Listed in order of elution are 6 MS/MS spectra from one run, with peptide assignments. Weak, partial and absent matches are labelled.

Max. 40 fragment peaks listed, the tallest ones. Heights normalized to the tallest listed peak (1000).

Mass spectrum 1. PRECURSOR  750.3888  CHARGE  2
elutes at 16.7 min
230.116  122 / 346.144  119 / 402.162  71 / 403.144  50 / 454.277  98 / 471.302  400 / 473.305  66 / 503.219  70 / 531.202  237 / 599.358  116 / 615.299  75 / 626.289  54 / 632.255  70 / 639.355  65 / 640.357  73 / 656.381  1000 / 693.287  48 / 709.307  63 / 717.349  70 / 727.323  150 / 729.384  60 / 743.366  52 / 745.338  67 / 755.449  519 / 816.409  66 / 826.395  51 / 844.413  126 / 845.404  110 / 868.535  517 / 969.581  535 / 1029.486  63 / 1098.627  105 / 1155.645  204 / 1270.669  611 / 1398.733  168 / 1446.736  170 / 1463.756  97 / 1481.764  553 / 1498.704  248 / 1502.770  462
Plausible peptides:
1. TQDGETLVGQPAKR, very high, 99%
Ions assigned:
656.381: y6
1270.669: y12
969.581: y9
755.449: y7
868.535: y8
471.302: y4
531.202: b5
1155.645: y11
1398.733: y13
727.323: b7-18
844.413: b8
230.116: b2
599.358: y5
1098.627: y10
454.277: y4-17
402.162: b4
632.255: b6
745.338: b7
816.409: a8
639.355: y6-17
1029.486: b10
826.395: b8-18
403.144: internal DGET

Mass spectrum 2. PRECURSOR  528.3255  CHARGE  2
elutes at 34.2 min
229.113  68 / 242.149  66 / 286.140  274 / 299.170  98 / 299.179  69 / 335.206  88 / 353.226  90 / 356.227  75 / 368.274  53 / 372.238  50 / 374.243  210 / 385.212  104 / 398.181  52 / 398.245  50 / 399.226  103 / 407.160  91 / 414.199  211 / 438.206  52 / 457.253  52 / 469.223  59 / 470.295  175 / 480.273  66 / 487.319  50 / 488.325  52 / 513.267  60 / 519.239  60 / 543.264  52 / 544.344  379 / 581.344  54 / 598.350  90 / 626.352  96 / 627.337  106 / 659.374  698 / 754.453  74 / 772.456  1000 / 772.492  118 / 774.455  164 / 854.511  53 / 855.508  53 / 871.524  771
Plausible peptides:
1. ALVLDGIQVK, very high, 99%
Ions assigned:
772.456: y7
871.524: y8
659.374: y6
544.344: y5
286.140: internal LDG
414.199: internal DGIQ
374.243: y3
470.295: y4-17
399.226: internal LDGI
299.170: internal GIQ
356.227: y3-18
754.453: y7-18
242.149: internal IQ
854.511: y8-17
855.508: y8-17 M+1
487.319: y4

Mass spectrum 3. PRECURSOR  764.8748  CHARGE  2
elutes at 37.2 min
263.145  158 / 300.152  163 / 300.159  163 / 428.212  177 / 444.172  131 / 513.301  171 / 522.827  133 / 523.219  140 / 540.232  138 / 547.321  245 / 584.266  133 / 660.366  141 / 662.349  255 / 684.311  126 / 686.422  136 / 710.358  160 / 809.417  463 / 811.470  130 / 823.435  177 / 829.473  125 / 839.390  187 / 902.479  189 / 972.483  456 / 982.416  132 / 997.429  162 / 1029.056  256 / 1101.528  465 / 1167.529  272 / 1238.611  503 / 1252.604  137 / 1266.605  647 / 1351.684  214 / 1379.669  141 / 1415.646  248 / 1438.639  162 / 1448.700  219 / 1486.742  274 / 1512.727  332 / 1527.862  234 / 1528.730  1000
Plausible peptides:
1. IGEQEYFDKGVLM, very high, 99%
Ions assigned:
1528.730: parent
1266.605: b11
1101.528: y9
809.417: y7
972.483: y8
1167.529: b10
662.349: y6
1415.646: y12
547.321: y5
1351.684: a12
428.212: b4
300.152: b3
263.145: y2
1379.669: b12
540.232: b5-17
584.266: b10^2
982.416: b8
444.172: internal GEQE

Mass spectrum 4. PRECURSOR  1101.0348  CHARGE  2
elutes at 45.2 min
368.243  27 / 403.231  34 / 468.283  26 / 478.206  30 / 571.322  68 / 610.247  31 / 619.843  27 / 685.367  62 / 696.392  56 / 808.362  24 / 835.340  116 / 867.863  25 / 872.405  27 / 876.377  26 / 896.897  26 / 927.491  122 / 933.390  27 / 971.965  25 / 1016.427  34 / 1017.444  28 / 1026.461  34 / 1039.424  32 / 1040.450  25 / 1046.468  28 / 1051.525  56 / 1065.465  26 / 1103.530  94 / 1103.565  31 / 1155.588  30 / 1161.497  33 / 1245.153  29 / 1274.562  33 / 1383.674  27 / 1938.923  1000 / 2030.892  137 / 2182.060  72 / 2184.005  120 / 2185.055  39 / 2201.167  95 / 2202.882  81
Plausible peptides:
1. VYPEVDDDIDIEINPADLR, high, 90%
Ions assigned:
1938.923: y17
927.491: y8
571.322: y5
685.367: y6
403.231: y3
1161.497: b10
1274.562: b11
1155.588: y10
1046.468: b9
933.390: b8

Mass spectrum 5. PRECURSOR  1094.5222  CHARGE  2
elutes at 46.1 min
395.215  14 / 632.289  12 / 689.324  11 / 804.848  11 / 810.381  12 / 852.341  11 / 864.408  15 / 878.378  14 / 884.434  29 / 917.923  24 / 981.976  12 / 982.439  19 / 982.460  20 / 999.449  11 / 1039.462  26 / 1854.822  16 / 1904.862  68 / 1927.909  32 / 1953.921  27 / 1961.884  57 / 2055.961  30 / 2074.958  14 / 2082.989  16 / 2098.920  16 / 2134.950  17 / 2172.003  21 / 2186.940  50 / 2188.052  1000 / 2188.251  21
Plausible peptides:
1. LLGPDVGFDSINDRPMAEEL, high, 90%
Ions assigned:
2188.052: parent
1904.862: y17
1961.884: y18
1927.909: b18
864.408: b16^2
2074.958: y19
689.324: y6

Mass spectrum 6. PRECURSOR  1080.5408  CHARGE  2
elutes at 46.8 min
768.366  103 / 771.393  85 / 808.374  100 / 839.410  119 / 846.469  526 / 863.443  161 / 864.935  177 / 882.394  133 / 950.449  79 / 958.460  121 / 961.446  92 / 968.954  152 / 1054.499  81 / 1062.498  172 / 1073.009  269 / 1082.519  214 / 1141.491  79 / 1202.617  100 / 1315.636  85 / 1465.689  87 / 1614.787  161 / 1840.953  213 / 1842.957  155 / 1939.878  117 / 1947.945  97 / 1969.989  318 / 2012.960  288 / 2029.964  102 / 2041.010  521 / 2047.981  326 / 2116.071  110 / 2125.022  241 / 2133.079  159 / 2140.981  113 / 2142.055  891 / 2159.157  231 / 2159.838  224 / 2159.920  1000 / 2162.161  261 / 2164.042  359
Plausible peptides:
1. KLAEVTGFPC[+57.0215]VPAEDLIEAT, moderate, 80%
2. something unlisted, very low, 20%
Ions assigned:
846.469: b8
2041.010: b19
1969.989: b18
1840.953: b17
1614.787: b15
958.460: y9
1202.617: b11

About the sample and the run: Species listed for the study: Saccharomyces cerevisiae and Escherichia coli str. K-12 substr. W3110. The sample: extract: newly synthesised protein eluate (amino acid-blocked streptavidin beads). Proteins were cut into peptides with trypsin. Acquisition instrument: Bruker Daltonics timsTOF series.